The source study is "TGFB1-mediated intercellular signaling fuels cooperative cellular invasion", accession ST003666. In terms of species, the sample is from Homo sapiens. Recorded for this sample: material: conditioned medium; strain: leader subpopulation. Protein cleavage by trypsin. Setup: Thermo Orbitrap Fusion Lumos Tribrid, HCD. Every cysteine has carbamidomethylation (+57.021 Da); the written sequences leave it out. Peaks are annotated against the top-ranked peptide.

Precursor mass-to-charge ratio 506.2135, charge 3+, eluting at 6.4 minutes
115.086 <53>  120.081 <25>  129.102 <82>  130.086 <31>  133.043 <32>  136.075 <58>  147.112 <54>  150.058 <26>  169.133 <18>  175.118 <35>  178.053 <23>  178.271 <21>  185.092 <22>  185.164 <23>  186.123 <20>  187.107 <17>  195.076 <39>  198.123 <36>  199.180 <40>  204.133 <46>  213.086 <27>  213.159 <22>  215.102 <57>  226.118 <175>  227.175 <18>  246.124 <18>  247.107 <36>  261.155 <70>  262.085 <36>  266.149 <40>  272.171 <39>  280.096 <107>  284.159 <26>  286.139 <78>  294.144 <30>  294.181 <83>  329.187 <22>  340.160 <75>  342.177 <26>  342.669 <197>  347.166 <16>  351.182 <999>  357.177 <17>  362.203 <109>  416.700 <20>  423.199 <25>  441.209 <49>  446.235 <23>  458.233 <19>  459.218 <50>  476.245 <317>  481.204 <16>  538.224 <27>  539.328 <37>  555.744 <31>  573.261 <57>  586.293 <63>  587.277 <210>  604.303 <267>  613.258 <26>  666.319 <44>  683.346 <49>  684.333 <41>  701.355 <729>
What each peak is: immonium Y (136.08) | y1 (175.12) | y3 (347.17) | y7(2+) (416.70) | y4 (446.24) | y9(2+) (555.74) | y10(2+) (613.26)
Candidate: QYDYDRDDVGDR
Confidence in the match: 75%
Runners-up: none